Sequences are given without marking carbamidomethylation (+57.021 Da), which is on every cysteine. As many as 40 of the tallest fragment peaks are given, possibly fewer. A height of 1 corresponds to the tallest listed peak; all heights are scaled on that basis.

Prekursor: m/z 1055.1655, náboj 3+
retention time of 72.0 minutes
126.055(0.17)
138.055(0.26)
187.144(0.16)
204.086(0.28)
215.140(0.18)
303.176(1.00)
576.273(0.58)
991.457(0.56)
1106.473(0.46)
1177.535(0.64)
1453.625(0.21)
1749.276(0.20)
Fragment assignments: 187.144 [a2], 215.140 [b2], 303.176 [y2], 576.273 [y5], 991.457 [y9], 1106.473 [y10], 1177.535 [y11]
Sequence: ITSGNVNQAARDELLESGMADANMVSADQR
Confidence: 0.60
Lower-ranked matches: something unlisted [0.40]
Precursor neutral mass: 3162.475 Da

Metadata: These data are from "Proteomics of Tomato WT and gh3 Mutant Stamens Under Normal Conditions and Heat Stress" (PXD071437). The biological source of the sample is Solanum lycopersicum. Recorded for this sample: strain: Micro-Tom; material: stamens from 10 mm floral buds. The protease used was trypsin. The mass spectrometer was Q Exactive.